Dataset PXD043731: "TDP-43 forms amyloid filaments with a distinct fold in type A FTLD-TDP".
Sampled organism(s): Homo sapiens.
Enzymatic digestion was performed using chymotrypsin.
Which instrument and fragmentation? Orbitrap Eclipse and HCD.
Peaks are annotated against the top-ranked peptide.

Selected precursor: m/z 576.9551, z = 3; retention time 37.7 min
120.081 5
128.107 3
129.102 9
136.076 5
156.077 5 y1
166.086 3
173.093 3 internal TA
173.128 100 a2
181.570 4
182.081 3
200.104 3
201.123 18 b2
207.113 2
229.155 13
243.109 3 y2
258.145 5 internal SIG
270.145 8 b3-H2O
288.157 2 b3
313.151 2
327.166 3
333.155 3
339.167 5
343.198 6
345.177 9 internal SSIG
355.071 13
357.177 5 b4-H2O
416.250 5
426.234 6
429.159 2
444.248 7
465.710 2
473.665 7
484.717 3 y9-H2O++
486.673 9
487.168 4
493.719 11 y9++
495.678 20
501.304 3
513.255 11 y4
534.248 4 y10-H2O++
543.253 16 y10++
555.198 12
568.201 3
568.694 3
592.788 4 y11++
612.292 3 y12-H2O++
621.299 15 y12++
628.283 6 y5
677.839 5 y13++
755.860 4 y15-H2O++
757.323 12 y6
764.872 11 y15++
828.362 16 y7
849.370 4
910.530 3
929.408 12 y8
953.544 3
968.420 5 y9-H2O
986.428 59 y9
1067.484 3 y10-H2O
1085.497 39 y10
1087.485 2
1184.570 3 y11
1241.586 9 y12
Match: SISSIGVVGTAEDNRSH
Estimated confidence: high
Calculated mass: 1727.8438 Da
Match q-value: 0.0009
Observed mass: 1727.843 Da